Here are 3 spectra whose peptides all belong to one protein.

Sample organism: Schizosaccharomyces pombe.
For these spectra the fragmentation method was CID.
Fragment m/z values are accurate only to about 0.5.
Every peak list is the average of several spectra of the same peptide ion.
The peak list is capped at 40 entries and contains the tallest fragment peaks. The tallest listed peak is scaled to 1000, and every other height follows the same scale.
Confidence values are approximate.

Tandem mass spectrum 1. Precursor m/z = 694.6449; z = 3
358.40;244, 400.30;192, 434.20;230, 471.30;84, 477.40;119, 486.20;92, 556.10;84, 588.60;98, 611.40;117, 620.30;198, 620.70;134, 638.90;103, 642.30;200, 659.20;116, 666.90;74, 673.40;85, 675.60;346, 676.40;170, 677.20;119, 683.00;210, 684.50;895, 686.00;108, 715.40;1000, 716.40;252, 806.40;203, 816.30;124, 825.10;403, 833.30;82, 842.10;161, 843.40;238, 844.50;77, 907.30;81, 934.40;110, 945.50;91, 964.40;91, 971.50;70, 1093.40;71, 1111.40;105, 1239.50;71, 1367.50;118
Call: TGM(+15.99)QPQM(+15.99)TGFQQPM(+15.99)APQR
Match probability: 99%
Annotation: 400.30 y3; 471.30 y4; 715.40 y6; 358.40 y6++; 843.40 y7; 971.50 y8; 486.20 y8++; 588.60 y10++; 638.90 y11++; 825.10 y14++; 434.20 b4; 659.20 b6; 907.30 b8; 964.40 b9; 1111.40 b10; 556.10 b10++; 1239.50 b11; 620.30 b11++; 1367.50 b12; 684.50 b12++; 842.10 b15++; 642.30 b6-NH3; 1093.40 b10-H2O; 611.40 b11-H2O++; 675.60 b12-H2O++; 945.50 b17-H2O++; 806.40 b7 or b14++; 716.40 y6 isotope; 844.50 y7 isotope

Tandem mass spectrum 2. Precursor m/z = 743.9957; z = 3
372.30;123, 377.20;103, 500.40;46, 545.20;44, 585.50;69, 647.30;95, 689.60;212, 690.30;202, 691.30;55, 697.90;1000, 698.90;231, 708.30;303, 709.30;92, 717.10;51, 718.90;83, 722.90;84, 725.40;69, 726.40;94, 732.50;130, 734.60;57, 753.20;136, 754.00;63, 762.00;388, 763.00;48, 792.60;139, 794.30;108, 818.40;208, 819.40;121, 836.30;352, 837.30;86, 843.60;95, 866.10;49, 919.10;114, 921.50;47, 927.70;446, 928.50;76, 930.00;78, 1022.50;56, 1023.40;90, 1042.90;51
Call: TGAM(+15.99)PAYQPQM(+15.99)NNFM(+15.99)QPQK
Match probability: 99%
Annotation: 372.30 y3; 500.40 y4; 647.30 y5; 794.30 y6; 1022.50 y8; 585.50 y9++; 697.90 y11++; 762.00 y12++; 843.60 y13++; 927.70 y15++; 377.20 b4; 545.20 b6; 708.30 b7; 836.30 b8; 718.90 b13++; 792.60 b14++; 866.10 b15++; 930.00 b16++; 690.30 b7-H2O; 818.40 b8-H2O; 691.30 b7-H2O isotope; 709.30 b7 isotope; 819.40 b8-H2O isotope; 837.30 b8 isotope

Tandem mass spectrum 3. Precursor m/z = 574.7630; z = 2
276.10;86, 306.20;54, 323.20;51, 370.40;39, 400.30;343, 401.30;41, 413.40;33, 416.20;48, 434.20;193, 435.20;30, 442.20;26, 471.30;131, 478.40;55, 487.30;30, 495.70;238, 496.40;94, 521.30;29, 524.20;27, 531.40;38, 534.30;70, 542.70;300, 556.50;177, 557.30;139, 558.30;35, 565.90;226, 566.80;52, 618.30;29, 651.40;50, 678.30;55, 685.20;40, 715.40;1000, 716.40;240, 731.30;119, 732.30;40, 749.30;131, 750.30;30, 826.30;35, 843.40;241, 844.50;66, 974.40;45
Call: TGM(+15.99)QPM(+15.99)APQR
Match probability: 99%
Annotation: 400.30 y3; 471.30 y4; 618.30 y5; 715.40 y6; 843.40 y7; 495.70 y8++; 306.20 b3; 434.20 b4; 531.40 b5; 678.30 b6; 749.30 b7; 974.40 b9; 416.20 b4-H2O; 731.30 b7-H2O; 565.90 precursor-H2O++; 401.30 y3 isotope; 435.20 b4 isotope; 716.40 y6 isotope; 750.30 b7 isotope; 844.50 y7 isotope

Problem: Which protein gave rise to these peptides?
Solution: Actin cytoskeleton-regulatory complex protein pan1 (pan1, Q10172).